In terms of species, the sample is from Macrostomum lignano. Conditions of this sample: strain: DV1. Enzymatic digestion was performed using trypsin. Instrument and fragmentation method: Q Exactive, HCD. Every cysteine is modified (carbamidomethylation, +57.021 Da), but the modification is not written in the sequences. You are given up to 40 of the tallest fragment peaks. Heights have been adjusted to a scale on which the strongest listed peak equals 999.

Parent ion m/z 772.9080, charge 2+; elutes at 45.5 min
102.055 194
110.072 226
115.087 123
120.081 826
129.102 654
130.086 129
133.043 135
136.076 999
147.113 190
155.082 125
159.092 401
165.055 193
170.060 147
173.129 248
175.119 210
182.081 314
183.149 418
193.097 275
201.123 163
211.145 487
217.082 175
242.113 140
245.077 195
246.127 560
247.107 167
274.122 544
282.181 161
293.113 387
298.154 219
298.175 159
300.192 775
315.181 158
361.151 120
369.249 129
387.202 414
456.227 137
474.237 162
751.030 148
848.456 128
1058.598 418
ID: SSSGPAPLAEVVFQR [60%]
Precursor neutral mass: 1543.801 Da
Fragment assignments: 175.119 y1, 848.456 y7, 1058.598 y9, 102.055 imm E, 120.081 imm F